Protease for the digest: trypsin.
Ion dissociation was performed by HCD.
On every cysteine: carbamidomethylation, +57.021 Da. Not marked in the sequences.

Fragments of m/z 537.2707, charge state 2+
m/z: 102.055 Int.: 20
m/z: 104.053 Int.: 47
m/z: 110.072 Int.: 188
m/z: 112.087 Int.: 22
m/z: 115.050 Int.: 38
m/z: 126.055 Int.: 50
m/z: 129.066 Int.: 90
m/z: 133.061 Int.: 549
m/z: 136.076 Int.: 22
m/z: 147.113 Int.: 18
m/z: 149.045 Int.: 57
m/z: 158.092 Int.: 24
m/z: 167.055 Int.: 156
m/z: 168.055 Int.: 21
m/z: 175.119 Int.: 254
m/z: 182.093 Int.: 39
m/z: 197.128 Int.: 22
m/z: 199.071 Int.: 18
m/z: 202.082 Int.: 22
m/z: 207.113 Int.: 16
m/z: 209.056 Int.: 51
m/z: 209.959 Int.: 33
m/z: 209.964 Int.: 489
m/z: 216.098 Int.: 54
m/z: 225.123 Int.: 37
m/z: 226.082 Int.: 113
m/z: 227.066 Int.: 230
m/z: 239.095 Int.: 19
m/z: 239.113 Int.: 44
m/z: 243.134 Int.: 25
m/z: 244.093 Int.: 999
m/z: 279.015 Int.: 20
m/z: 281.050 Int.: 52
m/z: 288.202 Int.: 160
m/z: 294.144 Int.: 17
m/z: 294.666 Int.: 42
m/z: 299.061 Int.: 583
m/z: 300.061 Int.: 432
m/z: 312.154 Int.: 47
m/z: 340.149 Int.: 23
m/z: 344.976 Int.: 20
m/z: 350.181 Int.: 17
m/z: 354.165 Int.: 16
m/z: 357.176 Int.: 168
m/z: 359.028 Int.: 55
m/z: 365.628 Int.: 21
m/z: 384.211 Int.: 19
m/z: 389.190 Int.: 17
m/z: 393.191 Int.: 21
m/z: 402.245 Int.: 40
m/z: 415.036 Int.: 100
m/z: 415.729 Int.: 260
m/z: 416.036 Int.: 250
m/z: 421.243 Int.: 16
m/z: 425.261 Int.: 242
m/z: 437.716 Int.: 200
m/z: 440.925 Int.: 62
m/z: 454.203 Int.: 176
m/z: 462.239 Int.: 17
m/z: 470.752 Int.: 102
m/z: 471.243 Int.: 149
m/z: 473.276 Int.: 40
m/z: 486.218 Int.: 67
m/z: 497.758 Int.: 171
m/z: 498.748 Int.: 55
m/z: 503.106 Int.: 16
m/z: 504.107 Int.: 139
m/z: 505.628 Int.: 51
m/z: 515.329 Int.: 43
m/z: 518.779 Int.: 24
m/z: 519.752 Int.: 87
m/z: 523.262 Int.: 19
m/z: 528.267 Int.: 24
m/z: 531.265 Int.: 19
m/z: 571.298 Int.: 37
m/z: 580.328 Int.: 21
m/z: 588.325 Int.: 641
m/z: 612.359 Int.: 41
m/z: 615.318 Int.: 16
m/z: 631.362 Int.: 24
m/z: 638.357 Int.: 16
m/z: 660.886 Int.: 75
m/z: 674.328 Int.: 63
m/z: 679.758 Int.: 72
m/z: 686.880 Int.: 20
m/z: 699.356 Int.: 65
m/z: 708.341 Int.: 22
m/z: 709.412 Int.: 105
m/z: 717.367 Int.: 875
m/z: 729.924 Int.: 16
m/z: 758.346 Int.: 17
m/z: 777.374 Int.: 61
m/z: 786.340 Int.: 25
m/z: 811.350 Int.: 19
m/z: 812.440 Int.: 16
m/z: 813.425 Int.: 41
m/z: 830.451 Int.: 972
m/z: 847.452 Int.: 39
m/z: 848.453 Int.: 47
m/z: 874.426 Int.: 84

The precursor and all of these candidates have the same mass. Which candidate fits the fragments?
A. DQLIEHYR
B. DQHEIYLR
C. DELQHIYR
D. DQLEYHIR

Option D.

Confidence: 0.99
Peak assignments: {"y1+": 175.119, "y2+": 288.202, "y3+": 425.261, "y4+": 588.325, "y4++": 294.666, "y5+": 717.367, "y6+": 830.451, "y6++": 415.729, "b2+": 244.093, "b3+": 357.176, "b4+": 486.218, "b6+": 786.340, "y1-NH3+": 158.092, "y4-NH3+": 571.298, "y5-H2O+": 699.356, "y5-H2O++": 350.181, "y6-H2O+": 812.440, "y6-NH3+": 813.425, "y7-H2O++": 470.752, "y7-NH3++": 471.243, "b2-H2O+": 226.082, "b2-NH3+": 227.066, "b3-NH3+": 340.149, "a2+": 216.098, "a6+": 758.346, "prec-H2O++": 528.267, "int(LE-H2O)": 225.123, "int(LE)": 243.134, "imm(E)": 102.055, "imm(H)": 110.072, "imm(R-NH3)": 112.087, "imm(Y)": 136.076}